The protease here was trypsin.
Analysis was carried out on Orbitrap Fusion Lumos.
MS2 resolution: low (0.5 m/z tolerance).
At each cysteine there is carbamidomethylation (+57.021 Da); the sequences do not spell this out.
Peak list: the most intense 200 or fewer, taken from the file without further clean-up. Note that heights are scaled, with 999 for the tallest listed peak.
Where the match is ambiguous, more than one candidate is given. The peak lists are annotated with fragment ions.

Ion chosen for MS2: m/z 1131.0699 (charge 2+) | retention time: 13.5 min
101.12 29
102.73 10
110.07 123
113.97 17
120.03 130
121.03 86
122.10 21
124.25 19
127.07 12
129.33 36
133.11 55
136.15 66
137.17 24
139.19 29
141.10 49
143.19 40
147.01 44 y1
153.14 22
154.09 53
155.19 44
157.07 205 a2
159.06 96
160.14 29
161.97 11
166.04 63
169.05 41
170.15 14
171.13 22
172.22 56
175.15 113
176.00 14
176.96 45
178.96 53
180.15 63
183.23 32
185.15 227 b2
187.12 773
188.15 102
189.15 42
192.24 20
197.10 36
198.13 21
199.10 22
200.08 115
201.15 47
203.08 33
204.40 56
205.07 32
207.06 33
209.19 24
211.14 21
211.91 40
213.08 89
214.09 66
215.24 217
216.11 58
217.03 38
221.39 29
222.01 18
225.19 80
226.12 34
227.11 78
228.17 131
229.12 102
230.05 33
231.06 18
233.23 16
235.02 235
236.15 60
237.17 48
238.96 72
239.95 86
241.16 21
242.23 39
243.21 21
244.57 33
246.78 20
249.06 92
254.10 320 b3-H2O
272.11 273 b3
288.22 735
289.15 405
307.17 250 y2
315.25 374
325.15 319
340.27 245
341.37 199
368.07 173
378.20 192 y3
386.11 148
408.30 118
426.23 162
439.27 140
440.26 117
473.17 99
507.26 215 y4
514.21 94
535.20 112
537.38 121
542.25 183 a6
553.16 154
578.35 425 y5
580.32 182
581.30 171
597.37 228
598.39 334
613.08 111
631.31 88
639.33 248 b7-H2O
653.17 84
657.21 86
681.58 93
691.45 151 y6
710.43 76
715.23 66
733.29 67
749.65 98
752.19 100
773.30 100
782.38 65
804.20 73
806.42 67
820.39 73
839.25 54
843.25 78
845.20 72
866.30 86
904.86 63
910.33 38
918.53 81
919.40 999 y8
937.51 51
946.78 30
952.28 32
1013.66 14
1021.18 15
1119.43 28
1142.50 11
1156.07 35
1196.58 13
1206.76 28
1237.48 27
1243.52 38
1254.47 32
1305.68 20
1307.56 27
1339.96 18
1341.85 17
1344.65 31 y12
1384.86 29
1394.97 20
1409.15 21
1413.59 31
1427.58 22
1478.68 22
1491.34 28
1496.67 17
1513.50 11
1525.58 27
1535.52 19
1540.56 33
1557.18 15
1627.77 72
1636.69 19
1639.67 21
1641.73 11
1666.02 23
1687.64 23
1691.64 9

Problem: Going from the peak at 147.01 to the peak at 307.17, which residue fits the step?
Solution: The observed gap, 160.16, agrees with the residue mass of cysteine (C) with carbamidomethylation, 160.03.

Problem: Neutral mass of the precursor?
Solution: A neutral mass of 2260.125 Da follows from (m/z − 1.00728) × 2.

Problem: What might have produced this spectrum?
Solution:
- ALSVQASLM[+15.9949]TPVQPMLAEACK (confidence 0.99)

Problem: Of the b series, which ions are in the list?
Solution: b2 and b3.